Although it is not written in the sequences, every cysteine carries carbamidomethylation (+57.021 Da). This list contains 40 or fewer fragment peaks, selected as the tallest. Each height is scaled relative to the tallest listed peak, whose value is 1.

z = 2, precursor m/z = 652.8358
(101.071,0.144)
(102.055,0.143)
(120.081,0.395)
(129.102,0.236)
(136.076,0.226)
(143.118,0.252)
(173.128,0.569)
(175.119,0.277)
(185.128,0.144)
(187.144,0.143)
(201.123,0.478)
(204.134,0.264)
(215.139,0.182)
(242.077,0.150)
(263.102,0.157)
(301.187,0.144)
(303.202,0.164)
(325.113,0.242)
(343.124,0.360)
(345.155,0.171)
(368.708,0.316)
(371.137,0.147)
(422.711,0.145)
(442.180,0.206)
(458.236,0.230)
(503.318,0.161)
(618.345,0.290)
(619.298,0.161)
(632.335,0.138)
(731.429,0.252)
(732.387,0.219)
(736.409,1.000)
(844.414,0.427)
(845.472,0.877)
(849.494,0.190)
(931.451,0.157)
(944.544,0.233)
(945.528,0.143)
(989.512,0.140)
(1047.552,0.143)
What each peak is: -
Match: no peptide assigned

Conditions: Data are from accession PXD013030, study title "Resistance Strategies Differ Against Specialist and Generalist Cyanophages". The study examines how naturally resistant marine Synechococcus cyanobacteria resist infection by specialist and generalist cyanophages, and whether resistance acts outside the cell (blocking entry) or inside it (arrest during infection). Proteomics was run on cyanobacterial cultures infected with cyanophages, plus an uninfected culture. Conditions of this sample: organism: Synechococcus; treatment: cyanophage infection. The digest was prepared with trypsin. Instrument = Q Exactive; fragmentation = HCD.